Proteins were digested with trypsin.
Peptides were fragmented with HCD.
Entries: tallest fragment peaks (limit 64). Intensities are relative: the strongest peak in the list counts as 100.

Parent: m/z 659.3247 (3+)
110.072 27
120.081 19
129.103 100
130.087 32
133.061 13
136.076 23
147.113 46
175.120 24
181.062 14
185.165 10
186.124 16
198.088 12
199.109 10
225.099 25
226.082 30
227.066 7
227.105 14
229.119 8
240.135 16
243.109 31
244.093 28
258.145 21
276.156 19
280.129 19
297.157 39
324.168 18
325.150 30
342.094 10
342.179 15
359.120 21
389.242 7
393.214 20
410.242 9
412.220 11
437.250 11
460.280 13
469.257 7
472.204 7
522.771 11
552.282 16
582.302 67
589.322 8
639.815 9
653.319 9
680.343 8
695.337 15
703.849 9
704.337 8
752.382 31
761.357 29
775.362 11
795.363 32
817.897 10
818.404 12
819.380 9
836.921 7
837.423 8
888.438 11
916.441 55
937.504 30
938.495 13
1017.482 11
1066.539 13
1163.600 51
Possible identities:
1. QNVIDQDPEGKYEALEK (confidence 0.99)
Monoisotopic mass: 1974.9535 Da; Mass error: -0.6 ppm; Share of listed intensity explained: 70%; Bond coverage: 14 of 16; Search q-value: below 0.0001; Measured neutral mass: 1974.952 Da; Order taken from the database: Q1-N2, G10-K11
Peak identities:
129.103,y1-H2O
582.302,y10^2
1163.600,y10
147.113,y1
130.087,y1-NH3
795.363,b7-H2O
243.109,b2
752.382,y6
226.082,b2-NH3
325.150,b3-NH3
937.504,y8
761.357,y13^2
244.093,int. DQ
225.099,b2-H2O
136.076,imm. Y
258.145,y2-H2O
359.120,int. DQD
276.156,y2
324.168,b3-H2O
186.124,int. GK
552.282,b5-H2O
342.179,b3
695.337,y12-NH3^2
227.105,int. PE
1066.539,y9
460.280,y4
818.404,y14^2 M+1
437.250,b4-H2O
412.220,int. PEGK
817.897,y14^2
199.109,int. PE-CO
653.319,parent-H2O^3
639.815,y11^2
703.849,y12^2
589.322,y5
229.119,int. ID
680.343,b6-H2O
469.257,y8^2
389.242,y3
472.204,int. IDQD